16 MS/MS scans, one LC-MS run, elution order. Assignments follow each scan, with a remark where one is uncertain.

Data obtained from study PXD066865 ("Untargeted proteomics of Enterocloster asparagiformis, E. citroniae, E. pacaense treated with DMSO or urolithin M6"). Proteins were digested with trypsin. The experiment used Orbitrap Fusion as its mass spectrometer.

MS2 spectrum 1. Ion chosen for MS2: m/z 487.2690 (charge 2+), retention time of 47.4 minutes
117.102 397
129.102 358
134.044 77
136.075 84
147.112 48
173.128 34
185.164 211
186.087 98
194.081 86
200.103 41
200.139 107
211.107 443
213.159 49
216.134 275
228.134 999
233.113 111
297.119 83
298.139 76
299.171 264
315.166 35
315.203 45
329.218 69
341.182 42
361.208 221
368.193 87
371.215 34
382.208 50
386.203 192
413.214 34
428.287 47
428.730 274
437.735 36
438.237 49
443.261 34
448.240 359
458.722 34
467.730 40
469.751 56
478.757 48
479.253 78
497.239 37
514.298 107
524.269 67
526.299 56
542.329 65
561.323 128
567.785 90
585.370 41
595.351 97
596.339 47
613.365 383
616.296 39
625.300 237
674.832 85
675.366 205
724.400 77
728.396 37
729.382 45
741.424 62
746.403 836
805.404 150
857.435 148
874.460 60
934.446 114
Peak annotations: 134.044 -> y1, 186.087 -> internal-AN, 200.103 -> internal-QA, 200.139 -> a2, 211.107 -> b2-NH3, 216.134 -> internal-SK, 228.134 -> b2, 233.113 -> y2, 299.171 -> b3, 315.166 -> internal-NLS, 315.203 -> internal-SKV, 329.218 -> internal-LSK, 361.208 -> y3, 371.215 -> b7(2+), 386.203 -> internal-ANLS, 413.214 -> b4, 428.287 -> internal-LSKV, 428.730 -> y8-H2O(2+), 437.735 -> y8(2+), 443.261 -> internal-NLSK, 448.240 -> y4, 478.757 -> precursor-NH3(2+), 526.299 -> b5, 561.323 -> y5, 675.366 -> y6, 724.400 -> b7-NH3, 728.396 -> y7-H2O, 729.382 -> y7-NH3, 741.424 -> b7, 746.403 -> y7, 857.435 -> y8-NH3, 874.460 -> y8
Leading candidate: VQANLSKVD [secure]
Intensity explained: 62%; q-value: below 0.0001; Neutral mass: 972.523 Da

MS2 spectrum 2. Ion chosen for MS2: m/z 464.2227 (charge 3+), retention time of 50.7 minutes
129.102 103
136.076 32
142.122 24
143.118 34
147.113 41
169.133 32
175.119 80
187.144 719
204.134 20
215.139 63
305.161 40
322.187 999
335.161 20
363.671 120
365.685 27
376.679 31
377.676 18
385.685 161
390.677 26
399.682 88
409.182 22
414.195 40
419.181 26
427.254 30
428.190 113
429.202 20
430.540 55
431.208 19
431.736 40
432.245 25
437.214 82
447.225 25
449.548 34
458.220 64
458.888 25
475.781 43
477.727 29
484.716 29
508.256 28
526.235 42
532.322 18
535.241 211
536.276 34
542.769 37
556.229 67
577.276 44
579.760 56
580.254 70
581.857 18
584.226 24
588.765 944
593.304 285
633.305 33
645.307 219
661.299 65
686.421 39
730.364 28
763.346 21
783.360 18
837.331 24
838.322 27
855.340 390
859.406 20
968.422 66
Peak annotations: 175.119 -> y1, 187.144 -> a2, 215.139 -> b2, 305.161 -> y2-NH3, 322.187 -> y2, 365.685 -> y6(2+), 390.677 -> b6-H2O(2+), 399.682 -> b6(2+), 409.182 -> internal-HGVD, 428.190 -> b7(2+), 430.540 -> y10(3+), 431.208 -> internal-IC[+58.0055]R, 437.214 -> y3, 458.220 -> precursor-H2O(3+), 477.727 -> b8(2+), 508.256 -> y8(2+), 526.235 -> b9-H2O(2+), 535.241 -> b9(2+), 579.760 -> y9-H2O(2+), 580.254 -> y9-NH3(2+), 584.226 -> internal-C[+58.0055]REH, 588.765 -> y9(2+), 593.304 -> y5, 633.305 -> a5, 645.307 -> y10(2+), 661.299 -> b5, 730.364 -> y6, 859.406 -> y7
Leading candidate: TIC[+58.0055]REHGVDFR [probable]
Neutral mass: 1389.646 Da

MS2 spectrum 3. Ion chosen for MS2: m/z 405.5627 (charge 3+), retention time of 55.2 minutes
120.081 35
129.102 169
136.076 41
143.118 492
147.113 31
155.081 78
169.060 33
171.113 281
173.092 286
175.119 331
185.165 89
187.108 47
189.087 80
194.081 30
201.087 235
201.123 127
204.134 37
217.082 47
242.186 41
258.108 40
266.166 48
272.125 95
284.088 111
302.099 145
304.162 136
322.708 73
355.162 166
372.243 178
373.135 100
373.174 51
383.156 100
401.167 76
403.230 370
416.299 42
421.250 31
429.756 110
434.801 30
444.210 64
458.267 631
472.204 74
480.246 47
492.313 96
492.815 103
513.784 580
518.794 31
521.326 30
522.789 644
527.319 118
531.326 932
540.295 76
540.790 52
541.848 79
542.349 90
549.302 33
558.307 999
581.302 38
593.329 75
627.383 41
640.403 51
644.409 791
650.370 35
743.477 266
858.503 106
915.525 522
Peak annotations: 143.118 -> a2, 171.113 -> b2, 173.092 -> internal-AE-CO, 175.119 -> y1, 201.087 -> internal-AE, 242.186 -> internal-IK, 258.108 -> internal-AEG, 266.166 -> y4(2+), 272.125 -> internal-GDV, 284.088 -> internal-EGD-H2O, 302.099 -> internal-EGD, 304.162 -> y2, 322.708 -> y5(2+), 372.243 -> y6(2+), 373.135 -> internal-AEGD, 401.167 -> internal-EGDV, 403.230 -> y3, 429.756 -> y7(2+), 444.210 -> a5, 458.267 -> y8(2+), 472.204 -> b5, 513.784 -> y9-H2O(2+), 522.789 -> y9(2+), 531.326 -> y4, 549.302 -> y10-H2O(2+), 558.307 -> y10(2+), 627.383 -> y5-NH3, 644.409 -> y5, 743.477 -> y6, 858.503 -> y7, 915.525 -> y8
Leading candidate: VAEGDVIKVER [secure]
Intensity explained: 80%; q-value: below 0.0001; Neutral mass: 1213.666 Da

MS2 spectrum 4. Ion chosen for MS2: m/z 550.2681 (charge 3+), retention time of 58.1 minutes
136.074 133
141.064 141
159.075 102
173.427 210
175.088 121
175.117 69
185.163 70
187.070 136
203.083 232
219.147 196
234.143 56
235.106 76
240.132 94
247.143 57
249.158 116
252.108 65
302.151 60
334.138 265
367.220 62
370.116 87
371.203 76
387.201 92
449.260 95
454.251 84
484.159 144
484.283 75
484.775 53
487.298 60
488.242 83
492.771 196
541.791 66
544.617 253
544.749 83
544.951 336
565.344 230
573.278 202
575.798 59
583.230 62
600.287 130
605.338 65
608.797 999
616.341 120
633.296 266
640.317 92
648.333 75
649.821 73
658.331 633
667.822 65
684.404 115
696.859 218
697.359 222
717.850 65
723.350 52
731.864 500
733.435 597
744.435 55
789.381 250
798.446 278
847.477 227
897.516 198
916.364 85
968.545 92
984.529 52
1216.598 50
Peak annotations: 136.074 -> Y immonium, 159.075 -> a2, 187.070 -> b2, 219.147 -> internal-FV-CO, 235.106 -> internal-AY, 247.143 -> internal-FV, 252.108 -> internal-HN, 334.138 -> b3, 367.220 -> y6(2+), 370.116 -> internal-AC[+58.0055]H, 484.159 -> internal-AC[+58.0055]HN, 488.242 -> y12(3+), 492.771 -> y8(2+), 565.344 -> y4, 573.278 -> y9(2+), 600.287 -> y10-NH3(2+), 608.797 -> y10(2+), 649.821 -> y11-NH3(2+), 658.331 -> y11(2+), 723.350 -> y12-NH3(2+), 731.864 -> y12(2+), 733.435 -> y6, 789.381 -> y13(2+), 847.477 -> y7, 916.364 -> b8, 984.529 -> y8, 1216.598 -> y10
Leading candidate: ADFVAC[+58.0055]HNPAYVRK [probable]
Neutral mass: 1647.782 Da

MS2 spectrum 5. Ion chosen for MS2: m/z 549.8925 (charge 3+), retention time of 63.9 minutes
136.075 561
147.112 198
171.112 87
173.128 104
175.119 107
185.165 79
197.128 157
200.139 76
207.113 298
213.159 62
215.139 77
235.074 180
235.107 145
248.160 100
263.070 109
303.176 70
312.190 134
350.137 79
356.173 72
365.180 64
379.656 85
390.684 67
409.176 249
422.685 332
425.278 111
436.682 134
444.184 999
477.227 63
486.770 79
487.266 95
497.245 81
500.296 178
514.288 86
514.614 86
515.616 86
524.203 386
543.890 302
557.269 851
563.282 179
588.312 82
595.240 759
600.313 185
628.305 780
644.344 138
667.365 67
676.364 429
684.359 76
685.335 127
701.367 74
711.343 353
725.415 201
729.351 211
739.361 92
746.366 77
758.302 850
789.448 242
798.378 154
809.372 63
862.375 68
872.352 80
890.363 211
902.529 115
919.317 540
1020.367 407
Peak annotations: 136.075 -> Y immonium, 147.112 -> y1, 207.113 -> internal-YA-CO, 235.074 -> internal-TC[+58.0055]-CO, 235.107 -> internal-YA, 248.160 -> y2, 263.070 -> internal-TC[+58.0055], 350.137 -> internal-YAD, 356.173 -> b7-H2O(2+), 365.180 -> b7(2+), 379.656 -> y6(2+), 409.176 -> y3, 436.682 -> b8-H2O(2+), 444.184 -> b4, 524.203 -> y4, 543.890 -> precursor-H2O(3+), 557.269 -> b5, 595.240 -> y5, 600.313 -> a6, 628.305 -> b6, 711.343 -> b7-H2O, 729.351 -> b7, 758.302 -> y6, 862.375 -> a8, 872.352 -> b8-H2O, 890.363 -> b8, 919.317 -> y7, 1020.367 -> y8
Leading candidate: RDGDIATC[+58.0055]YADC[+58.0055]TK [probable]
Neutral mass: 1646.656 Da
Probable co-eluting peptide: TPLIISGQSGK (2+), giving 312.190 -> b3, 425.278 -> b4, 563.282 -> y6, 676.364 -> y7, 789.448 -> y8, 902.529 -> y9

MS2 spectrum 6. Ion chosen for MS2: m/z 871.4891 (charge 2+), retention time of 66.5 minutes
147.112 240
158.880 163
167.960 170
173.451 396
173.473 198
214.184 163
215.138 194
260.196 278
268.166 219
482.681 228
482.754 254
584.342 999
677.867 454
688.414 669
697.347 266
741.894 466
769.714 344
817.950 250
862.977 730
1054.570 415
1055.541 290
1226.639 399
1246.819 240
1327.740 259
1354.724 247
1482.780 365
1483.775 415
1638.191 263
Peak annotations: 147.112 -> y1, 215.138 -> b2, 260.196 -> y2, 268.166 -> b3-H2O, 677.867 -> b12(2+), 688.414 -> b6, 741.894 -> b13(2+), 862.977 -> precursor-NH3(2+), 1054.570 -> y9, 1354.724 -> b12, 1482.780 -> b13, 1483.775 -> b13 iso1
Leading candidate: LTAVFRPQNAQQQIK [probable]
Intensity explained: 49%; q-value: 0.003; Neutral mass: 1740.964 Da

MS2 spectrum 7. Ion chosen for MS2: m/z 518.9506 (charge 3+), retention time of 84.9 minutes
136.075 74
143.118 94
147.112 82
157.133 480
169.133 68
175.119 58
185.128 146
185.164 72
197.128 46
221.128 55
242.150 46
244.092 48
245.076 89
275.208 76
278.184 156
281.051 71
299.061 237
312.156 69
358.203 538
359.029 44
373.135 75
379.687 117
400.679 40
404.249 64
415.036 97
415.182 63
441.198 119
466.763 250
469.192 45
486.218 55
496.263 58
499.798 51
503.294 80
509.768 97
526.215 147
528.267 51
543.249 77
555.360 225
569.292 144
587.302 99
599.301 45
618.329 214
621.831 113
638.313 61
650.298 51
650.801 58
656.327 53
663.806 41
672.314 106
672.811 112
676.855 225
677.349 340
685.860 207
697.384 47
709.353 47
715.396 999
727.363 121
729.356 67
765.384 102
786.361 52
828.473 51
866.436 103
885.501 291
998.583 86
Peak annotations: 147.112 -> y1, 157.133 -> a2, 169.133 -> internal-PV-CO, 185.128 -> b2, 197.128 -> internal-PV, 242.150 -> internal-LQ, 244.092 -> internal-QD, 245.076 -> internal-DE, 275.208 -> y2, 312.156 -> internal-PVD, 358.203 -> y6(2+), 373.135 -> internal-QDE, 404.249 -> y3, 415.182 -> internal-DELG, 441.198 -> internal-PVDE, 486.218 -> internal-LQDE, 499.798 -> y9(2+), 569.292 -> internal-PVDEK, 621.831 -> y11(2+), 676.855 -> y12-H2O(2+), 677.349 -> y12-NH3(2+), 685.860 -> y12(2+), 697.384 -> y6-H2O, 709.353 -> b7-H2O, 715.396 -> y6, 727.363 -> b7, 828.473 -> y7, 885.501 -> y8, 998.583 -> y9
Leading candidate: ALQDELGLPVDEKK [secure]
Intensity explained: 59%; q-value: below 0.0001; Neutral mass: 1553.830 Da

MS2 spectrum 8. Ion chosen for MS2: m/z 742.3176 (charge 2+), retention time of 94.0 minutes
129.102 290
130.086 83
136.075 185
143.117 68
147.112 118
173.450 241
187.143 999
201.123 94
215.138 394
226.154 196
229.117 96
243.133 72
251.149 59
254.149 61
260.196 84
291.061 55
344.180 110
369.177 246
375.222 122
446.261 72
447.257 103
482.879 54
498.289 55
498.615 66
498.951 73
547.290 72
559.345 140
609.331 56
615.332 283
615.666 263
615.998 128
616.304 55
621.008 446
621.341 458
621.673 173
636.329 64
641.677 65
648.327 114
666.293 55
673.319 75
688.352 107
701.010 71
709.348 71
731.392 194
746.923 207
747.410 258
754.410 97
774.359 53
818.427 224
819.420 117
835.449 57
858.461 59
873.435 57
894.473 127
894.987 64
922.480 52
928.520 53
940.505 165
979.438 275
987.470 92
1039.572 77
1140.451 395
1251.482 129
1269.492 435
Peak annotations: 129.102 -> y1-H2O, 130.086 -> y1-NH3, 147.112 -> y1, 187.143 -> a2, 215.138 -> b2, 260.196 -> y2, 344.180 -> b3, 375.222 -> y3, 446.261 -> y4, 559.345 -> y5, 731.392 -> y7, 818.427 -> y8, 979.438 -> y9, 1140.451 -> y10, 1251.482 -> y11-H2O, 1269.492 -> y11
Leading candidate: TLEC[+58.0055]C[+58.0055]SGDLADLK [probable]
Neutral mass: 1482.621 Da

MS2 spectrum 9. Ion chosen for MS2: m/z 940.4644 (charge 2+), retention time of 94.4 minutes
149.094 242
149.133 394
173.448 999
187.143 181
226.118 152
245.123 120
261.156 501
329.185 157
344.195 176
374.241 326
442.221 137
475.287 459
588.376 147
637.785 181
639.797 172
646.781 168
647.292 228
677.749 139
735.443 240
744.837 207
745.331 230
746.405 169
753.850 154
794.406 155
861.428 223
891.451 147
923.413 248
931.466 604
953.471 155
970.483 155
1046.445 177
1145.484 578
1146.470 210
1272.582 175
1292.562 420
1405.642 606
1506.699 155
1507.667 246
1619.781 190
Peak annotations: 261.156 -> y2, 329.185 -> internal-TLN, 374.241 -> y3, 475.287 -> y4, 588.376 -> y5, 637.785 -> b10-H2O(2+), 646.781 -> b10(2+), 735.443 -> y6, 744.837 -> b12-H2O(2+), 745.331 -> b12-NH3(2+), 753.850 -> b12(2+), 931.466 -> precursor-H2O(2+), 1145.484 -> b9, 1292.562 -> b10, 1405.642 -> b11, 1506.699 -> b12, 1619.781 -> b13
Leading candidate: ELQNRC[+58.0055]DEVFITLNK [probable]
Neutral mass: 1878.914 Da

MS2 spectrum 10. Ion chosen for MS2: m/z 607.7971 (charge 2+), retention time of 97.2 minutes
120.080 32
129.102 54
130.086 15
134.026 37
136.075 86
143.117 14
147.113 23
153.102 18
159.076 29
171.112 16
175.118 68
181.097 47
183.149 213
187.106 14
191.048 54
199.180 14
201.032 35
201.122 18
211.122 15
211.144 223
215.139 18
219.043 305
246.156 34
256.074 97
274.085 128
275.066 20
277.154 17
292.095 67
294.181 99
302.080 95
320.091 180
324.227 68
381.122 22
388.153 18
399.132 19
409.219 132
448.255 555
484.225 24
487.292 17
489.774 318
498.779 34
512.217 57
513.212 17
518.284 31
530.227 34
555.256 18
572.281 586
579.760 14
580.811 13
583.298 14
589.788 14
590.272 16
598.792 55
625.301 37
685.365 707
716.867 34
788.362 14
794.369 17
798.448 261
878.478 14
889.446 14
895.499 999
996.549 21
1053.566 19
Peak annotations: 134.026 -> a1, 136.075 -> Y immonium, 159.076 -> internal-GT, 175.118 -> y1, 183.149 -> internal-PL-CO, 191.048 -> a2, 201.032 -> b2-H2O, 211.144 -> internal-PL, 219.043 -> b2, 246.156 -> y2, 277.154 -> internal-IY, 292.095 -> a3, 302.080 -> b3-H2O, 320.091 -> b3, 324.227 -> internal-PLI, 399.132 -> b4-H2O, 409.219 -> y3, 448.255 -> y7(2+), 487.292 -> internal-PLIY, 489.774 -> y8-H2O(2+), 498.779 -> y8(2+), 512.217 -> b5-H2O, 518.284 -> y9-H2O(2+), 530.227 -> b5, 555.256 -> y4-NH3, 572.281 -> y4, 598.792 -> precursor-H2O(2+), 625.301 -> b6-H2O, 685.365 -> y5, 788.362 -> b7-H2O, 798.448 -> y6, 878.478 -> y7-NH3, 895.499 -> y7, 996.549 -> y8, 1053.566 -> y9
Leading candidate: C[+58.0055]GTPLIYYAR [probable]
Neutral mass: 1213.580 Da

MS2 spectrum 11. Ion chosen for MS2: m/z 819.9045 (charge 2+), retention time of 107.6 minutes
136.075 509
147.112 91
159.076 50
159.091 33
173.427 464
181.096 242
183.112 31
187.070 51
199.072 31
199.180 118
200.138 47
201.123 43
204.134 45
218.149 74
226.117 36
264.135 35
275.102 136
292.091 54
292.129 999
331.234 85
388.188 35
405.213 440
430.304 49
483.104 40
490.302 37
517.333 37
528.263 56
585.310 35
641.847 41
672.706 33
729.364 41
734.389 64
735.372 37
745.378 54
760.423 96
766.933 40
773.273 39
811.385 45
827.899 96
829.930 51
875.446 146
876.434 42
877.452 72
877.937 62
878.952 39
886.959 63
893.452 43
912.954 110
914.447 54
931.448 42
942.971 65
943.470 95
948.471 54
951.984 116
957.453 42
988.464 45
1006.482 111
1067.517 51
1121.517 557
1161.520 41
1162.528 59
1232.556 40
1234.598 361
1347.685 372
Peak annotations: 136.075 -> Y immonium, 147.112 -> y1, 200.138 -> y2-H2O, 201.123 -> y2-NH3, 218.149 -> y2, 264.135 -> a2, 275.102 -> b2-NH3, 292.129 -> b2, 331.234 -> y3, 388.188 -> b3-NH3, 405.213 -> b3, 430.304 -> y4, 517.333 -> y5, 729.364 -> y13-H2O(2+), 760.423 -> y7, 811.385 -> precursor-NH3(2+), 875.446 -> y8, 988.464 -> y9-H2O, 1006.482 -> y9, 1121.517 -> y10, 1234.598 -> y11, 1347.685 -> y12
Leading candidate: YQLIDMDNESVLAK [secure]
Intensity explained: 60%; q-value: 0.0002; Neutral mass: 1637.794 Da

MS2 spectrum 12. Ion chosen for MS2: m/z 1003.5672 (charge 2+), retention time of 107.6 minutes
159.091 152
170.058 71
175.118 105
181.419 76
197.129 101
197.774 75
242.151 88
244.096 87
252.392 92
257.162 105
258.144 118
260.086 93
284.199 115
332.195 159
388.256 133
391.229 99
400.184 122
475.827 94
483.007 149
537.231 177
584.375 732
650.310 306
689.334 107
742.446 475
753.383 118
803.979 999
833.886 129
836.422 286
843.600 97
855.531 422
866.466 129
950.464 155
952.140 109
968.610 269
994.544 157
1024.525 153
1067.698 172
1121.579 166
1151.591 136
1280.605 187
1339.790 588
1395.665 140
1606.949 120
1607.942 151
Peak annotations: 197.129 -> internal-PV, 242.151 -> internal-IQ, 257.162 -> y2-H2O, 258.144 -> a3, 284.199 -> internal-ILG, 388.256 -> y3, 400.184 -> b4, 537.231 -> b6-NH3, 584.375 -> y5, 650.310 -> b7-NH3, 742.446 -> y7, 803.979 -> y16(2+), 855.531 -> y8, 968.610 -> y9, 994.544 -> precursor-H2O(2+), 1067.698 -> y10, 1151.591 -> b12, 1339.790 -> y13, 1606.949 -> y16, 1607.942 -> y16 iso1
Leading candidate: VGENPGLGSQVILGTPVIQK [probable]
Intensity explained: 64%; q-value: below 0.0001; Neutral mass: 2005.120 Da

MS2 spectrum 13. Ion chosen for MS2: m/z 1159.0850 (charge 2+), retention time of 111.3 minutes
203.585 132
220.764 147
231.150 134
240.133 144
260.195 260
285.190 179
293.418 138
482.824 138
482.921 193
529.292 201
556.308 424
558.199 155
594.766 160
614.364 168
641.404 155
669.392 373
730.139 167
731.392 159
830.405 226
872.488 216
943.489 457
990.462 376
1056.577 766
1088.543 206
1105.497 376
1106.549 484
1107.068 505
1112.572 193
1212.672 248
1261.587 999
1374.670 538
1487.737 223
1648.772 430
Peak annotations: 260.195 -> y2, 556.308 -> b6, 669.392 -> b7, 731.392 -> y7, 830.405 -> b8, 943.489 -> b9, 990.462 -> y10, 1056.577 -> b10, 1105.497 -> y11, 1212.672 -> b12, 1261.587 -> y13, 1374.670 -> y14, 1648.772 -> y16
Leading candidate: AAGLKDIC[+58.0055]IIGVDGSDEAAAEIK [probable]
Neutral mass: 2316.155 Da

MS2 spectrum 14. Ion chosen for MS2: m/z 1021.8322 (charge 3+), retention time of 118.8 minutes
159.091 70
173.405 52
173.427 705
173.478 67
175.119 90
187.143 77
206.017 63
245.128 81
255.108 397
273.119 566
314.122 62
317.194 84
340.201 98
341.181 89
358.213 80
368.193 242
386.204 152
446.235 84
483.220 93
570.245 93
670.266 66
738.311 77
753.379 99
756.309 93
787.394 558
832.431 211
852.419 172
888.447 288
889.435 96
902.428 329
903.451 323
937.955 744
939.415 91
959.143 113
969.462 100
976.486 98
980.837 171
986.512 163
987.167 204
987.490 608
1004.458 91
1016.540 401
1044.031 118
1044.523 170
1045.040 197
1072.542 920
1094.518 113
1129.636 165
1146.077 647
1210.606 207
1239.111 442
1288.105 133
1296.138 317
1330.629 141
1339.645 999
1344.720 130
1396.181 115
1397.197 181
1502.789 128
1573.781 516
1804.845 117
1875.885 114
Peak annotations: 159.091 -> W immonium, 175.119 -> y1, 245.128 -> a3, 255.108 -> b3-H2O, 273.119 -> b3, 317.194 -> y3, 368.193 -> b4-H2O, 386.204 -> b4, 446.235 -> y4, 570.245 -> b6-NH3, 756.309 -> b8-NH3, 787.394 -> y13(2+), 888.447 -> y8, 902.428 -> y15(2+), 937.955 -> y16(2+), 987.490 -> y17(2+), 1016.540 -> y9, 1044.031 -> y18(2+), 1044.523 -> y18(2+) iso1, 1072.542 -> y19(2+), 1129.636 -> y10, 1146.077 -> y20(2+), 1210.606 -> y21(2+), 1239.111 -> y22(2+), 1296.138 -> y23(2+), 1330.629 -> y24-H2O(2+), 1339.645 -> y24(2+), 1396.181 -> y25(2+), 1573.781 -> y13
Leading candidate: GNTISNGEFGLVATEPC[+58.0055]WIKSNQIEAAR [probable]
Neutral mass: 3062.475 Da

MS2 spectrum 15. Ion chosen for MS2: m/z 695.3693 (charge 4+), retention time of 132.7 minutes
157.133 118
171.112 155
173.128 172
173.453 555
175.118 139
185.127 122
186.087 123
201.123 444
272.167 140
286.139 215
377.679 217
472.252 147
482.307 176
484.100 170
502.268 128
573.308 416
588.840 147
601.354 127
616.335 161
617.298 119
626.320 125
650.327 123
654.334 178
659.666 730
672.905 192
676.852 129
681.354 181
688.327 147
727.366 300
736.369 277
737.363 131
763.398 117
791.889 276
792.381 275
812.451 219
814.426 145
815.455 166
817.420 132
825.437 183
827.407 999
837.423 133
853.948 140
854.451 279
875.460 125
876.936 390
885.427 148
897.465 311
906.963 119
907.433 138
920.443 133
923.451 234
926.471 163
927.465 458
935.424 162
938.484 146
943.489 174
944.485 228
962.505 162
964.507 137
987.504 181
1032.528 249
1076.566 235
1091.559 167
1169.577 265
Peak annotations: 171.112 -> b2, 286.139 -> b3, 626.320 -> y11-NH3(2+), 681.354 -> b8-H2O, 727.366 -> y13(2+), 791.889 -> y14(2+), 812.451 -> b9, 827.407 -> y15(2+), 876.936 -> y16(2+), 927.465 -> y17(2+), 1032.528 -> y9, 1169.577 -> y10
Leading candidate: VADIAGTALLTVAEGQVHSDVEQDVLK [probable]
Intensity explained: 28%; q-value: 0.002; Neutral mass: 2777.448 Da

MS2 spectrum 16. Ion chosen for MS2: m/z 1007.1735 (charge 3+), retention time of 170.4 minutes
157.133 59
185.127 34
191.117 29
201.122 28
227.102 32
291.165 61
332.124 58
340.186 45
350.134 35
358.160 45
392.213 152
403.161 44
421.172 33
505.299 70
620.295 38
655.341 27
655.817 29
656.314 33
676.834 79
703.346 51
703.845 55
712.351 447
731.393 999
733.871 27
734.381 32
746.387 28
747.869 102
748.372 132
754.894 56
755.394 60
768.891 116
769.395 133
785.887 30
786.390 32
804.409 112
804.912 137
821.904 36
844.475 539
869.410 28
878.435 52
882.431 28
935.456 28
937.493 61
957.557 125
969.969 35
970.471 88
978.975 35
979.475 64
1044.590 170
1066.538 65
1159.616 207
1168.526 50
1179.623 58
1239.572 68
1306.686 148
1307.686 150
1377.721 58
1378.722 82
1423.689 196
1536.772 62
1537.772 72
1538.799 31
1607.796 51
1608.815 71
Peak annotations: 157.133 -> a2, 185.127 -> b2, 201.122 -> internal-SI, 227.102 -> internal-PE, 291.165 -> y3, 332.124 -> internal-FDS-H2O, 340.186 -> internal-IPE, 350.134 -> internal-FDS, 358.160 -> internal-DEL, 392.213 -> y4, 421.172 -> internal-AFDS, 505.299 -> y5, 731.393 -> y7, 844.475 -> y8, 957.557 -> y9, 1044.590 -> y10, 1159.616 -> y11, 1306.686 -> y12, 1307.686 -> y12 iso1, 1377.721 -> y13, 1378.722 -> y13 iso1
Leading candidate: AIADELGMELEIEDIAFDSIIPELTSGK [uncertain] / AIADELGMELEIEDIAFDSIIPEITSGK [uncertain]
Neutral mass: 3018.499 Da